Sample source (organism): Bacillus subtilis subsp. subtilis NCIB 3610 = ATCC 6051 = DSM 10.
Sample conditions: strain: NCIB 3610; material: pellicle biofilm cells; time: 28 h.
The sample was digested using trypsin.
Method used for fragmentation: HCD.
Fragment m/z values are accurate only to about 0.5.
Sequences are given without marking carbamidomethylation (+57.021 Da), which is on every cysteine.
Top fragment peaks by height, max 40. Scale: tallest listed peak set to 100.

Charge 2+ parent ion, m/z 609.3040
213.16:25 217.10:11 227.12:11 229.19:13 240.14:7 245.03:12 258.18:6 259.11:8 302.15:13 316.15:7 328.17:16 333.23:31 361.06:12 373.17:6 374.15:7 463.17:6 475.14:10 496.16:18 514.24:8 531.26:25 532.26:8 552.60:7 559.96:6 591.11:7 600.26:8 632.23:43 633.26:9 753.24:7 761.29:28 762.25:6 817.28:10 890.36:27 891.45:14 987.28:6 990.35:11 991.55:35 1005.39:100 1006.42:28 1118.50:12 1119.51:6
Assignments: 361.06 [y3 +ADR]; 531.26 [y5 +GL]; 632.23 [y6 +T]; 761.29 [y7 +E]; 890.36 [y8 +E]; 1005.39 [y9 +D]; 1118.50 [y10 +L]; 559.96 [y10^2]; 213.16 [b2 +VL]; 328.17 [b3 +D]; 514.24 [y5-NH3]; 987.28 [y9-H2O]; 600.26 [p-H2O^2]; 532.26 [y5+i]; 633.26 [y6+i]; 762.25 [y7+i]; 891.45 [y8+i]; 1006.42 [y9+i]; 1119.51 [y10+i]
Assignment: VLDEETGLADR
Confidence: near certain
PTMs: none; Calculated monoisotopic mass: 1216.5935 Da; Precursor mass error: -0.1 ppm; Explained intensity: 61%; Backbone bonds with an ion: 7 of 10; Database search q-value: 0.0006; Protein: Alkyl hydroperoxide reductase C (ahpC, P80239); Protein positions: 110-120; Peptide ends: one end was not made by the enzyme